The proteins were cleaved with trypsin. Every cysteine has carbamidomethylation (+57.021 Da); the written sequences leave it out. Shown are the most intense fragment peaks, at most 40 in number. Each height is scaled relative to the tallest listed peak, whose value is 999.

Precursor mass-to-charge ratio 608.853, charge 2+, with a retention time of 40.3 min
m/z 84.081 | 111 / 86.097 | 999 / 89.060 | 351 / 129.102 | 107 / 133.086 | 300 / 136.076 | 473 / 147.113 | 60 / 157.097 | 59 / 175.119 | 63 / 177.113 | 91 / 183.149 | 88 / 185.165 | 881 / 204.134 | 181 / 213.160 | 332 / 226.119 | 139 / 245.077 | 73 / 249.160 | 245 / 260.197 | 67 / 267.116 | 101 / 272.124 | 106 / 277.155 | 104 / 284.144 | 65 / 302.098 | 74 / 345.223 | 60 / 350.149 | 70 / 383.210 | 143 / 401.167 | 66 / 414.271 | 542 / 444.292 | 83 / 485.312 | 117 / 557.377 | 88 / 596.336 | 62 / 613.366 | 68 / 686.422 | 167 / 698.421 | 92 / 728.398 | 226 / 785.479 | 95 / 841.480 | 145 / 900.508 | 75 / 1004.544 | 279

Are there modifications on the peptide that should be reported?
No.

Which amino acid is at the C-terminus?
K (lysine).

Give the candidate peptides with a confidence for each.
VIYLDQAPIGK - 99%

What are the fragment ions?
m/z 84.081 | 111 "immonium K-NH3" / 86.097 | 999 "immonium L/I" / 89.060 | 351 "unknown" / 129.102 | 107 "y1-H2O" / 133.086 | 300 "unknown" / 136.076 | 473 "immonium Y" / 147.113 | 60 "y1" / 157.097 | 59 "unknown" / 175.119 | 63 "unknown" / 177.113 | 91 "unknown" / 183.149 | 88 "unknown" / 185.165 | 881 "a2" / 204.134 | 181 "y2" / 213.160 | 332 "b2" / 226.119 | 139 "unknown" / 245.077 | 73 "unknown" / 249.160 | 245 "internal IY-CO" / 260.197 | 67 "unknown" / 267.116 | 101 "unknown" / 272.124 | 106 "unknown" / 277.155 | 104 "internal IY" / 284.144 | 65 "unknown" / 302.098 | 74 "unknown" / 345.223 | 60 "unknown" / 350.149 | 70 "unknown" / 383.210 | 143 "unknown" / 401.167 | 66 "unknown" / 414.271 | 542 "y4" / 444.292 | 83 "unknown" / 485.312 | 117 "y5" / 557.377 | 88 "unknown" / 596.336 | 62 "y6-NH3" / 613.366 | 68 "y6" / 686.422 | 167 "unknown" / 698.421 | 92 "unknown" / 728.398 | 226 "y7" / 785.479 | 95 "unknown" / 841.480 | 145 "y8" / 900.508 | 75 "unknown" / 1004.544 | 279 "y9"